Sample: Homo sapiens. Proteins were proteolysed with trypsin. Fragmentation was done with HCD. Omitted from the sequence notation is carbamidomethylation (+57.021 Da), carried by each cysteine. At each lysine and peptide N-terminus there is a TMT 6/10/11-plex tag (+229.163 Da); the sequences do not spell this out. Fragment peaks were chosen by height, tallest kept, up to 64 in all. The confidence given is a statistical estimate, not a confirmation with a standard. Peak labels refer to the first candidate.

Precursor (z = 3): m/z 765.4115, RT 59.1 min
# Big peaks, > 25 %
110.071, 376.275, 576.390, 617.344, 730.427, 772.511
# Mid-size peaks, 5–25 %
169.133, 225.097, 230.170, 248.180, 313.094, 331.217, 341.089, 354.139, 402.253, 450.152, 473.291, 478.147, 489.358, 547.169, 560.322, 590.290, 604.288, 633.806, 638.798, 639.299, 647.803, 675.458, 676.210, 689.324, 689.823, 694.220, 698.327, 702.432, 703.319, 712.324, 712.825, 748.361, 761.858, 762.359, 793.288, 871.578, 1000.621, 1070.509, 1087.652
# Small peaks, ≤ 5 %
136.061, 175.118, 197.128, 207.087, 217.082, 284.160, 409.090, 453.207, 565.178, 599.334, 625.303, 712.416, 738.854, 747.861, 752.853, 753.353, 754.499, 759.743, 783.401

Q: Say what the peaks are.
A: imm(H) (110.071), internal VP-CO (169.133), internal VP (197.128), internal HS-H2O (207.087), internal SE (217.082), internal HS (225.097), cleaved tag (230.170), internal PVS (284.160), internal PY(+79.97)-CO (313.094), b1 (331.217), internal PY(+79.97) (341.089), internal HSE (354.139), y1 (376.275), b2 (402.253), internal HSEV (453.207), b3 (473.291), internal PY(+79.97)H (478.147), y2 (489.358), b4 (560.322), internal PY(+79.97)HS (565.178), y3 (576.390), b5-H2O (599.334), b9^2+ (604.288), b5 (617.344), b10-H2O^2+ (638.798), b10-H2O^2+ M+1 (639.299), b10^2+ (647.803), y4 (675.458), internal PY(+79.97)HSE (694.220), a6 (702.432), b11-H2O^2+ (703.319), b11^2+ (712.324), b6-H2O (712.416), b11^2+ M+1 (712.825), b6 (730.427), b12-H2O^2+ (752.853), b12-H2O^2+ M+1 (753.353), y5-H2O (754.499), b12^2+ (761.858), b12^2+ M+1 (762.359), y5 (772.511), internal PY(+79.97)HSEV (793.288), y6 (871.578), y7 (1000.621), b8 (1070.509), y8 (1087.652)

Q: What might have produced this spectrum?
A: TAASGIPY(+79.97)HSEVPVSLK
Match probability: 99%

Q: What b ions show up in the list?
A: b1, b2, b3, b4, b5, b6, b8, b9, b10, b11 and b12.

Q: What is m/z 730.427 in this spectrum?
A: Ion b6 is the peak at m/z 730.427: the first 6 residues (TAASGI), charge 1+.

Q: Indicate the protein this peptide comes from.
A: Spectrin beta chain, non-erythrocytic 1 (SPTBN1, Q01082), residues 2242 to 2258.